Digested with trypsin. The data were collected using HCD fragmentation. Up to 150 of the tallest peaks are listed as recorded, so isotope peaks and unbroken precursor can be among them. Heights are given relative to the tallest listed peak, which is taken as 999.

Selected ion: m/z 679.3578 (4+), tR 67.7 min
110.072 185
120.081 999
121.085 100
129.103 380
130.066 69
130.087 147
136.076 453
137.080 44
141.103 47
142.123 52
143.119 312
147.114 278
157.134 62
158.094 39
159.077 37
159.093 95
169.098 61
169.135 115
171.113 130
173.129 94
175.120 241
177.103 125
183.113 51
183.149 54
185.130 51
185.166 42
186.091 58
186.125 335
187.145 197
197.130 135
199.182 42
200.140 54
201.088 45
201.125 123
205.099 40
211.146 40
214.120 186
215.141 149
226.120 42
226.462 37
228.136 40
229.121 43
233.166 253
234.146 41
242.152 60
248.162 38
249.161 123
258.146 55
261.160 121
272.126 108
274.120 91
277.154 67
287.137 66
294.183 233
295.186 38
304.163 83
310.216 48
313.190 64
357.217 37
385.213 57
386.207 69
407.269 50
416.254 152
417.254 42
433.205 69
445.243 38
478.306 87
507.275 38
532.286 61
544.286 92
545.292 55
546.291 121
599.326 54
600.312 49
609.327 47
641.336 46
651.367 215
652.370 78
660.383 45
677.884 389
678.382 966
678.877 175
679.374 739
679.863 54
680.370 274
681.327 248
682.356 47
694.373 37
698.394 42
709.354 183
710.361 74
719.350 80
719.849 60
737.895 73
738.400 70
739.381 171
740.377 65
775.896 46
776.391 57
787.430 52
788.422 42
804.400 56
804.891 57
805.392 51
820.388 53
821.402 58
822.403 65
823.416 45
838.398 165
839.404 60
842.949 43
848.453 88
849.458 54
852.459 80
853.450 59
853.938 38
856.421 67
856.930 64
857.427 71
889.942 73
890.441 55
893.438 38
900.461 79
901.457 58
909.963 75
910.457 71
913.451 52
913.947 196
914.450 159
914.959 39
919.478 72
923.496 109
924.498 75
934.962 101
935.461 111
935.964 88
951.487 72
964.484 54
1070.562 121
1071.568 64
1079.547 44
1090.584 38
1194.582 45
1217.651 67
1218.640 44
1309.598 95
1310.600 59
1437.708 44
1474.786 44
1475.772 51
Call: NVVTGQVSDLQVSGLFFAIGHEPATK
ID confidence: 99%
Runners-up: none close
Modified residues: none; Mass error: -2.0 ppm; Matched intensity: 28%; Backbone bonds with an ion: 17 of 25; Stretches of unproven order: N1-V2, T4-Q6, S8-D9, L10-Q11, G14-L15, H21-E22, P23-A24
Annotated peaks:
mz,ion
120.081,imm. F
129.103,y1-H2O
186.125,a2
147.114,y1
214.120,b2
110.072,imm. H
739.381,y7
416.254,y4
130.087,y1-NH3
1070.562,y10
923.496,y9
121.085,imm. F isotope
852.459,y8
900.461,b9
924.498,y9 isotope
737.895,y14++
738.400,y14++ isotope
386.207,int VTGQ
1217.651,y11
287.137,int TGQ
313.190,b3
1071.568,y10 isotope
242.152,int AIG
901.457,b9 isotope
258.146,int VTG
599.326,b6
787.430,y15++
600.312,y11-H2O++
609.327,y11++
682.356,y6
1474.786,y14
842.949,y16-NH3++
698.394,b7
417.254,y4 isotope
248.162,y2
357.217,int VVTG
694.373,y13++